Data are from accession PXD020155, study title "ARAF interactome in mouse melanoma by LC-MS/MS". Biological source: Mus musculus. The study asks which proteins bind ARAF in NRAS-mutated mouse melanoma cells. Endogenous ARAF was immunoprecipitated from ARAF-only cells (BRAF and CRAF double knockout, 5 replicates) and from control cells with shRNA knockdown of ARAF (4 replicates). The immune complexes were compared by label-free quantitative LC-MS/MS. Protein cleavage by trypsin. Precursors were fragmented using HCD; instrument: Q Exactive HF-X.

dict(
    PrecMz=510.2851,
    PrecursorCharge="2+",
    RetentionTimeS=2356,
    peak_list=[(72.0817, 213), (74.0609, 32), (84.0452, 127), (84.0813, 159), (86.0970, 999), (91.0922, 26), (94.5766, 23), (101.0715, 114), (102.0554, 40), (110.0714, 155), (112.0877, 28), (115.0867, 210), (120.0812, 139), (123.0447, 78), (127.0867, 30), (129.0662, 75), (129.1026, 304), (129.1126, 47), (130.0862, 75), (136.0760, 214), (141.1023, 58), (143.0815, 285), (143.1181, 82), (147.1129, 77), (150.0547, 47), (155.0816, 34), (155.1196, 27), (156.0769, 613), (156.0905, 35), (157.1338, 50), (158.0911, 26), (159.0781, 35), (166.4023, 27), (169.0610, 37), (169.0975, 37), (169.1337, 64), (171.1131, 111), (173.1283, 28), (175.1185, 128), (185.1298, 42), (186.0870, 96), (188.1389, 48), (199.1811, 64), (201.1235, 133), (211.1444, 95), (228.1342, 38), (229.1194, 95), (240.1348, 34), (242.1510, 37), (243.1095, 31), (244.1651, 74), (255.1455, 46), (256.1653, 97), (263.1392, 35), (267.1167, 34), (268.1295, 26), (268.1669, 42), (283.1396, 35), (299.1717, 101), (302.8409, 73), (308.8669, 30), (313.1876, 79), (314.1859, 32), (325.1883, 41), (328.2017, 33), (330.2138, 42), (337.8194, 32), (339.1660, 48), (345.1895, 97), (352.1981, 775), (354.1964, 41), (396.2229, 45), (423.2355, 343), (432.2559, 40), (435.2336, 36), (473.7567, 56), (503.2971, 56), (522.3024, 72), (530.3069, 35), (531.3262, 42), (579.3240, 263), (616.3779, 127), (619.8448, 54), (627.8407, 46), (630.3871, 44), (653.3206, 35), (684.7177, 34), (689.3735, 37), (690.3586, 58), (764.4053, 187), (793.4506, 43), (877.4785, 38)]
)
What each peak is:
* 156.0769 = y1
* 255.1455 = y2
* 352.1981 = y3
* 423.2355 = y4
* 522.3024 = y5
* 579.3240 = y6
* 354.1964 = y7++
* 764.4053 = y8
* 143.0815 = b2
* 256.1653 = b3
* 313.1876 = b4
* 690.3586 = y7-NH3
* 115.0867 = a2
* 141.1023 = int(AP-CO)
* 143.1181 = int(LG-CO)
* 157.1338 = int(AL-CO)
* 158.0911 = int(GQ-CO)
* 169.0975 = int(AP)
* 171.1131 = int(LG)
* 185.1298 = int(AL)
* 186.0870 = int(GQ)
* 228.1342 = int(GVA)
* 242.1510 = int(ALG)
* 243.1095 = int(GQG)
* 268.1669 = int(VAP)
* 299.1717 = int(LGQ)
* 325.1883 = int(GVAP)
* 72.0817 = Imm-V
* 84.0452 = Imm-Q-NH3
* 86.0970 = Imm-L/I
* 101.0715 = Imm-Q
* 110.0714 = Imm-H
Rank 1: AALGQGVAPVH - 99%
Modifications: none
Molecular formula: C45H74N14O13
Monoisotopic mass: 1018.5560 Da
Bond coverage: 9 of 10
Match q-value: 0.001
From protein: Treacle protein (Tcof1, O08784)
Protein positions: 636-646
Organism: Mus musculus
Observed mass: 1018.556 Da
Cleavage: one end was not made by the enzyme
Stretches of unproven order: none